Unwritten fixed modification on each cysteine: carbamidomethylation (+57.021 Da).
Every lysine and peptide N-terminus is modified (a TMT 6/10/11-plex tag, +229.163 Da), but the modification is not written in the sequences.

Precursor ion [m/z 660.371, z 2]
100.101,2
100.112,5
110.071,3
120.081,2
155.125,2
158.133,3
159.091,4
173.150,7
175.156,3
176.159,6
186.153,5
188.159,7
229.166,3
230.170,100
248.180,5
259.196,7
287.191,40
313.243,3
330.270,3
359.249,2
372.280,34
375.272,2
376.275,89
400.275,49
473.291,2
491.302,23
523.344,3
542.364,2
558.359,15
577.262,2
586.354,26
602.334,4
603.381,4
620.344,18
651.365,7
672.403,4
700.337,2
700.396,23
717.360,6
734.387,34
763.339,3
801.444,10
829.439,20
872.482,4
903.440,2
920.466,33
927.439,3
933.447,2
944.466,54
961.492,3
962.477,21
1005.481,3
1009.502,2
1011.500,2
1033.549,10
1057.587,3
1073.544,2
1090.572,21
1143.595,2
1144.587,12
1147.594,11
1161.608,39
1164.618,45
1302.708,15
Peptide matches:
1. GLWNEDK, confident, 99%
Elemental formula: C54[13C]8H96N12[15N]2O17
Calculated monoisotopic mass: 1318.7287 Da
Intensity explained: 70%
Cleavages seen: 6 of 6
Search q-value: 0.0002
Order not fixed by the main ion series: none
Annotated peaks:
intact tag 230.170
y1 376.275
b6 944.466
b2 400.275
b1 287.191
a2 372.280
y4 734.387
y5 920.466
b3 586.354
b4 700.396
y2 491.302
b5 829.439
y3 620.344
a3 558.359
a5 801.444
y6 1033.549
a1 259.196
parent-H2O++ 651.365
y4-NH3 717.360
a4 672.403
imm(W) 159.091
y3-H2O 602.334
b6-NH3 927.439
y5-NH3 903.440
y1-NH3 359.249
y2-H2O 473.291

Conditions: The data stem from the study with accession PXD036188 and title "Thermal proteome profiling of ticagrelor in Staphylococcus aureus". This sample is of Staphylococcus aureus origin. The sample: tmt mix: ticagrelor doses and temperatures (2D thermal proteome profiling). Protease for the digest: trypsin. Spectrometer: Q Exactive.